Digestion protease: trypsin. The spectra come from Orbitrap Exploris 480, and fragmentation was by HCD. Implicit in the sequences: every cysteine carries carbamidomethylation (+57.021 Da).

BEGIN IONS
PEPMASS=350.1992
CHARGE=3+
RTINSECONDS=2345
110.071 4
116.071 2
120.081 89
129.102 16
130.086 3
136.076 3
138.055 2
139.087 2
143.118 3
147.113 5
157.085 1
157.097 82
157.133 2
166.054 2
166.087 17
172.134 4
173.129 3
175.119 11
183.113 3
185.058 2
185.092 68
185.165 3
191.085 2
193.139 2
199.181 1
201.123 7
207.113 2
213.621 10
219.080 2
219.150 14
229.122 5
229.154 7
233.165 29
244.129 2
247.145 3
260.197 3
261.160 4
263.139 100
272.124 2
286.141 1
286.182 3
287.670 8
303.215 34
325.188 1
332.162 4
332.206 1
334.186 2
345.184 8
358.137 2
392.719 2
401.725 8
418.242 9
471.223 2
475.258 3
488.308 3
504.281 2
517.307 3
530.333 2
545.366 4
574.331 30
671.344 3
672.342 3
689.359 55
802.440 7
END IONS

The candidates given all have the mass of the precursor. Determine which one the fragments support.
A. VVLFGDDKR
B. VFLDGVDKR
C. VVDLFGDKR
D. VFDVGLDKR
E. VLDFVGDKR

The answer is B.

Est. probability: 0.99
Peak assignments:
- Imm-F, 120.081
- internal GV, 157.097
- y6, 689.359
- y2, 303.215
- y5, 574.331
- internal FL-CO, 233.165
- internal GV-CO, 129.102
- a2, 219.150
- y1, 175.119
- y3, 418.242
- y6 2+, 345.184
- y5 2+, 287.670
- y7 2+, 401.725
- y7, 802.440
- internal FL, 261.160
- b4, 475.258
- b2, 247.145
- y6-H2O, 671.344
- y4, 517.307
- internal DGV, 272.124
- internal DK, 244.129
- y7-H2O 2+, 392.719
- internal LDG, 286.141